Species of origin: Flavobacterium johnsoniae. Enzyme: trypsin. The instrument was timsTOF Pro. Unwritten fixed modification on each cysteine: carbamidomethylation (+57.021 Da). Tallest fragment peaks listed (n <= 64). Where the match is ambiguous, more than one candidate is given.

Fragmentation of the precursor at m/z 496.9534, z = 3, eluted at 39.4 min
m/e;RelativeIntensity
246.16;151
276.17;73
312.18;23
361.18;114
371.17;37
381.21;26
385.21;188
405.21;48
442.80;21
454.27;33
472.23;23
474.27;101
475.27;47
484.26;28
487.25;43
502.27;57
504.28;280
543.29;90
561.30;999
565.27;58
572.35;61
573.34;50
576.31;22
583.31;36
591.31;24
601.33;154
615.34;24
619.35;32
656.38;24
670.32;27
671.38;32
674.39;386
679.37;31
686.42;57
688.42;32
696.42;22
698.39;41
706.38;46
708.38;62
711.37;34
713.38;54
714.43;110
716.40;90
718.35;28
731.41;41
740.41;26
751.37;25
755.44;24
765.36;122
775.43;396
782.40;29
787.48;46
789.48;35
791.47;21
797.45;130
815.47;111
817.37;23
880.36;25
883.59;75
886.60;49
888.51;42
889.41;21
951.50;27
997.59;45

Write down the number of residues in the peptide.
It contains 13 residues.

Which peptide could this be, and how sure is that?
{"FKEVPITLSLDAR": "secure"}

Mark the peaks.
* 246.16 = y2
* 276.17 = b2
* 361.18 = y3
* 405.21 = b3
* 474.27 = y4
* 487.25 = b4-NH3
* 504.28 = b4
* 543.29 = y5-H2O
* 561.30 = y5
* 573.34 = a5
* 601.33 = b5
* 656.38 = y6-H2O
* 674.39 = y6
* 686.42 = a6
* 696.42 = b6-H2O
* 714.43 = b6
* 775.43 = y7
* 787.48 = a7
* 797.45 = b7-H2O
* 815.47 = b7
* 888.51 = y8
* 997.59 = b9-H2O

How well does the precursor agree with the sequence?
Calculated m/z: 496.9522; error: +2.4 ppm.